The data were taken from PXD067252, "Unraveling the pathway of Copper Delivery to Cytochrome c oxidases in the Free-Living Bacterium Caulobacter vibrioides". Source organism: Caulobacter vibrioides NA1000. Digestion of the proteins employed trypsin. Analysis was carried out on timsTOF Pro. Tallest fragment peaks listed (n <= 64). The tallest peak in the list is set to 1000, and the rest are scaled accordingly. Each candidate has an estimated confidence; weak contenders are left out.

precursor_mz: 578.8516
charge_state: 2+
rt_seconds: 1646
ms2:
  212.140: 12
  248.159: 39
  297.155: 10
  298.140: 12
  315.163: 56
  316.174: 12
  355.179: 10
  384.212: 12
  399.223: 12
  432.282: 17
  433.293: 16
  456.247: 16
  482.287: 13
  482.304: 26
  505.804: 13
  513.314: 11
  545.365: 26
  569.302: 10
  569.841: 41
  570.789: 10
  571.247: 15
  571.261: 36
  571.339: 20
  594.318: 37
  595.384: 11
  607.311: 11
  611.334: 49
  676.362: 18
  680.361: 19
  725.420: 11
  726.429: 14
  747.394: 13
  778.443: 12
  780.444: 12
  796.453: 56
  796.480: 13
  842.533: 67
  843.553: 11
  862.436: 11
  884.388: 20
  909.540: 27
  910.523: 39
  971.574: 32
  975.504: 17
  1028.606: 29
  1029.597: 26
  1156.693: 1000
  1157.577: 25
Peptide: KGEPTVLAITK
Match probability: 99%
Modifications: none
Calculated mass: 1155.6863 Da
Intensity explained: 74%
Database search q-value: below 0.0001
Order not shown by the fragments: P4-V6
Assigned peaks: 248.159: y2, 432.282: y4, 545.365: y5, 842.533: y8, 971.574: y9, 1028.606: y10, 315.163: b3, 725.420: b7, 796.453: b8, 909.540: b9, 505.804: b10²⁺, 297.155: b3-H2O, 298.140: b3-NH3, 594.318: b6-H2O, 778.443: b8-H2O, 569.841: precursor-H2O²⁺, 1156.693: precursor, 595.384: int. PTVLAI